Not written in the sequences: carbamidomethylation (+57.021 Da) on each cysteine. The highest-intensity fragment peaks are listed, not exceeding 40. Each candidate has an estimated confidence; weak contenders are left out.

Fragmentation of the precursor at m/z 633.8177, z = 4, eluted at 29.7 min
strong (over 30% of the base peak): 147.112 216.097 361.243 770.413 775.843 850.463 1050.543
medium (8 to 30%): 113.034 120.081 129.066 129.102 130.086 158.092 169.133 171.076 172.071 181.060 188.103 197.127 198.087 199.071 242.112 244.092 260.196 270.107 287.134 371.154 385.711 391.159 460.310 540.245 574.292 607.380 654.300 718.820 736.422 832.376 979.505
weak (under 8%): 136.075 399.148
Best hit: VREEHQGENLDENLVPVAAAEGR
Conf.: 90%
Chemical formula: C105H170N34O39
Backbone bonds with an ion: 6 of 22
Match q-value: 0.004
Protein match: E3 ubiquitin-protein ligase AMFR (AMFR, Q9UKV5)
Position in protein: 390-412
Precursor neutral mass: 2531.242 Da
Order not fixed by the main ion series: V1-N9, L10-D11, L14-V15, P16-V17, A18-R23
Peak identities:
770.413  y8
775.843  b13^2
654.300  b11^2
574.292  y6
718.820  b12^2
385.711  y8^2
158.092  y1-NH3
540.245  b9^2
120.081  b2-NH3^2

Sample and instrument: Organism(s): Homo sapiens. Experimental condition: strain: 293FT; material: cells; genotype: Flag-TMEM216 expression; treatment: Flag pull-down, bait TMEM216; extract: anti-Flag affinity eluate, SDS-PAGE gel band. Cleaved with trypsin. Measured on Q Exactive (HCD).